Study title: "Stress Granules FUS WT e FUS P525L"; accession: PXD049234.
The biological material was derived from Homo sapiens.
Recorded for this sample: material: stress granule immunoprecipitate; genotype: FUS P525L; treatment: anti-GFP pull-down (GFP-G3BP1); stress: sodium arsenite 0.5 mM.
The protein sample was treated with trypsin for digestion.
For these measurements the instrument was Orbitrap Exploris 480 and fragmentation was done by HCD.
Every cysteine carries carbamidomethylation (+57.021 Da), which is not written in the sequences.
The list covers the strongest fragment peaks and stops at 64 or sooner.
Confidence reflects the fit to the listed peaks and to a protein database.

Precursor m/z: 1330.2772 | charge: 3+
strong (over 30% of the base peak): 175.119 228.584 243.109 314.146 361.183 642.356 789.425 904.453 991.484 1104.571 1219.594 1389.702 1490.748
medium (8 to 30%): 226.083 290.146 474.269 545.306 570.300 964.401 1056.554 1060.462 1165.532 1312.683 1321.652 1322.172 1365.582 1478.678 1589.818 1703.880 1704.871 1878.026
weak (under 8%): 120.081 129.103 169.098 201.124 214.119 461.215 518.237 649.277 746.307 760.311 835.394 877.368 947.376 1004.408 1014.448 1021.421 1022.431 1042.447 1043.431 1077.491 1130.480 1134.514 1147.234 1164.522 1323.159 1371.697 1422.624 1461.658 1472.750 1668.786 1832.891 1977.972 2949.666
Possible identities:
* NQAFGMNNSLSSNIFNGTDGSENVTGLDLSDFPALADR 0.99
Theoretical neutral mass: 3987.8181 Da
Cleavages seen: 24 of 37
Species: Homo sapiens
Measured neutral mass: 3987.810 Da
Ions assigned: 120.081 [immonium F] | 169.098 [internal PA] | 175.119 [y1] | 201.124 [internal SL] | 214.119 [internal NV] | 226.083 [b2-NH3] | 243.109 [b2] | 290.146 [y2] | 314.146 [b3] | 361.183 [y3] | 461.215 [b4] | 474.269 [y4] | 518.237 [b5] | 545.306 [y5] | 642.356 [y6] | 649.277 [b6] | 789.425 [y7] | 877.368 [b8] | 904.453 [y8] | 947.376 [b9-NH3] | 964.401 [b9] | 991.484 [y9] | 1060.462 [b10-NH3] | 1104.571 [y10] | 1219.594 [y11] | 1365.582 [b13] | 1371.697 [y13-H2O] | 1389.702 [y13] | 1472.750 [y14-H2O] | 1478.678 [b14] | 1490.748 [y14] | 1589.818 [y15] | 1832.891 [y17]